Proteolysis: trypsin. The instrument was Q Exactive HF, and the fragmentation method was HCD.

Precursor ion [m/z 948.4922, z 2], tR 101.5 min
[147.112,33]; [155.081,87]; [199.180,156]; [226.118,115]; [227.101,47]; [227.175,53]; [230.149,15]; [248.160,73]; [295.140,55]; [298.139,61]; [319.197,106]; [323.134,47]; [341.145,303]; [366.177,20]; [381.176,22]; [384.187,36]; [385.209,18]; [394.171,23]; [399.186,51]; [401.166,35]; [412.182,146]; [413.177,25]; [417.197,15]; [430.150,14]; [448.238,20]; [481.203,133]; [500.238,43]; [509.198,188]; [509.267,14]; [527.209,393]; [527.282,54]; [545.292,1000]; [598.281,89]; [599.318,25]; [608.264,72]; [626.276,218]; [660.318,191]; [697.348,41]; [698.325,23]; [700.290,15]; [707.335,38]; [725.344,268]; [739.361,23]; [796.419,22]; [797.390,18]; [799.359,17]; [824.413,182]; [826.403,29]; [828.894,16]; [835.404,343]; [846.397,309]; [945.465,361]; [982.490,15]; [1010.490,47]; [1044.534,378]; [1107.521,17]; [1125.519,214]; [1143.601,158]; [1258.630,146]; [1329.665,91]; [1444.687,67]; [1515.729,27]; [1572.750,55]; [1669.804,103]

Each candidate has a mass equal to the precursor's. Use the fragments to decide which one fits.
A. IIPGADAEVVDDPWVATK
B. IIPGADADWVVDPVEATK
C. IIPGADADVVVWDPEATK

Candidate C. Series b and y, matched ions: 11 for A, 13 for B and 18 for C.

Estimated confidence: 99%
Identified fragments: {"147.112": "y1", "248.160": "y2", "319.197": "y3", "448.238": "y4", "545.292": "y5", "660.318": "y6", "846.397": "y7", "945.465": "y8", "1044.534": "y9", "1143.601": "y10", "1258.630": "y11", "1329.665": "y12", "1444.687": "y13", "1515.729": "y14", "1572.750": "y15", "1669.804": "y16", "835.404": "y16(2+)", "227.175": "b2", "230.149": "y2-18", "527.282": "y5-18", "826.403": "y16-18(2+)", "199.180": "a2", "155.081": "internal PG", "226.118": "internal PGA", "227.101": "internal PE", "298.139": "internal PEA", "341.145": "internal PGAD", "385.209": "internal ADVV", "399.186": "internal PEAT", "401.166": "internal DADV", "412.182": "internal PGADA", "527.209": "internal PGADAD"}